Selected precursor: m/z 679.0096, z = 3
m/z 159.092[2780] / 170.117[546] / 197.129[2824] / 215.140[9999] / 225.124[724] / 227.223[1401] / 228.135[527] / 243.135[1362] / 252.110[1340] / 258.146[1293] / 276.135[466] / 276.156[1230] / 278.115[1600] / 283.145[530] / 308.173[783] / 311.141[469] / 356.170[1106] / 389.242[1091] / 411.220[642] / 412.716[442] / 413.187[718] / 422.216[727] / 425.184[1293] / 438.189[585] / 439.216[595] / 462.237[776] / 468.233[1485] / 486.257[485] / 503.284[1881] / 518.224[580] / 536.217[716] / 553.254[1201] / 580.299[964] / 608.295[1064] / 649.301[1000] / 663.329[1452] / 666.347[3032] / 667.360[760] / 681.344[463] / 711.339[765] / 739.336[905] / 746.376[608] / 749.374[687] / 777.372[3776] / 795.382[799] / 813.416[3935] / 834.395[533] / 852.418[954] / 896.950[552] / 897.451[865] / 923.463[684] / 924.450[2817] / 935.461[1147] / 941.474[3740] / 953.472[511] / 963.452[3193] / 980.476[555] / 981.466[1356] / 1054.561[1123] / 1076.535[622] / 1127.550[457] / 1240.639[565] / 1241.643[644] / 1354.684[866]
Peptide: EIMGLHNWIQFYNLEK - confident, 99%
Modified residues: none | Elemental formula: C95H139N23O25S | Calculated monoisotopic mass: 2034.0033 Da | Share of listed intensity explained: 75% | Cleavages seen: 11 of 15 | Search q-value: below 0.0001 | From protein: Uridylate-specific endoribonuclease (si:dkey-222f8.3, B3DK73) | Position in protein: 172-187 | Organism: Danio rerio | Neutral mass: 2034.007 Da | Stretches of unproven order: E1-I2, M3-L5, E15-K16
Annotated peaks: 159.09 Imm-W, 215.14 a2+, 225.12 b2-H2O+, 228.14 internal NL, 243.14 b2+, 252.11 internal HN, 258.15 y2-H2O+, 276.14 internal QF, 276.16 y2+, 278.12 internal YN, 283.15 internal FY-CO, 308.17 internal GLH, 311.14 internal FY, 389.24 y3+, 413.19 b4-H2O+, 422.22 internal GLHN, 425.18 internal FYN, 438.19 internal HNW, 439.22 internal MGLH, 462.24 y7-H2O++, 486.26 y4-NH3+, 503.28 y4+, 663.33 b6-H2O+, 666.35 y5+, 681.34 b6+, 746.38 y11++, 777.37 b7-H2O+, 795.38 b7+, 813.42 y6+, 896.95 y14++, 897.45 y14++ isotope, 923.46 y7-H2O+, 924.45 y7-NH3+, 941.47 y7+, 953.47 a8+, 963.45 b8-H2O+, 981.47 b8+, 1054.56 y8+, 1076.54 b9-H2O+, 1240.64 y9+, 1241.64 y9+ isotope, 1354.68 y10+

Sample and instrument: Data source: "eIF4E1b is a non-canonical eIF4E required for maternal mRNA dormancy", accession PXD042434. Biological source: Danio rerio. The study asks how the germline-specific cap-binding protein eIF4E1b stores and represses maternal mRNAs in zebrafish. Interaction partners were identified by anti-GFP immunoprecipitation with mass spectrometry from oocytes and embryos expressing GFP-tagged eIF4E1b or eIF4E1c, with wild-type lysates as bead controls. TMT proteomics of embryo stages and proteomics of mutant gonads were also performed. Protein digestion was performed with trypsin. Fragmentation was carried out by HCD.